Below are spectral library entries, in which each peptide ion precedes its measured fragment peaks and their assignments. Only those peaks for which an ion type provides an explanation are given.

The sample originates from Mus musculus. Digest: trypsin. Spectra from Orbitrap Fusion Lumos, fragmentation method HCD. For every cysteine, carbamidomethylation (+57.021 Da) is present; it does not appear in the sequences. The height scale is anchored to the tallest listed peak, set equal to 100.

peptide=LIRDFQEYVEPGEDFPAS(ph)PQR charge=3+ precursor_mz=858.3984
175.119(35%) y1
284.126(25%) int. EPG
368.163(22%) y6(2+)
399.152(36%) int. PGED
400.231(58%) y3
637.342(100%) y6-H3PO4
735.319(42%) y6
784.407(51%) y7-H3PO4
899.435(30%) y8-H3PO4
902.466(68%) b7
1065.529(42%) b8
1085.495(25%) y10-H3PO4
1136.598(43%) a9
1164.595(21%) b9
1182.552(70%) y11-H3PO4
1265.654(52%) a10
1293.635(71%) b10
1294.640(80%) b10+i
How sure: 0.99

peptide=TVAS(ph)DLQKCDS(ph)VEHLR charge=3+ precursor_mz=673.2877
173.129(100%) a2
175.119(13%) y1
201.123(20%) b2
272.164(11%) b3
288.203(6%) y2
425.261(9%) y3
554.304(12%) y4
563.277(8%) y9-H3PO4(2+)
653.369(7%) y5
683.849(8%) y11-H3PO4(2+)
722.390(11%) y6-H3PO4
837.413(9%) y7-H3PO4
860.377(24%) y14-H3PO4(2+)
997.448(20%) y8-H3PO4
1125.534(12%) y9-H3PO4
How sure: 0.99

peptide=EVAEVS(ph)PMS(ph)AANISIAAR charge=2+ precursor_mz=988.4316
175.119(81%) y1
201.123(34%) a2
229.119(30%) b2
282.147(21%) b3-H2O
300.157(36%) b3
317.195(60%) y3
517.310(87%) y5
744.437(33%) y7
815.476(43%) y8
955.528(29%) y10-H3PO4
1053.521(25%) y10
1183.618(100%) y12-H3PO4
How sure: 0.99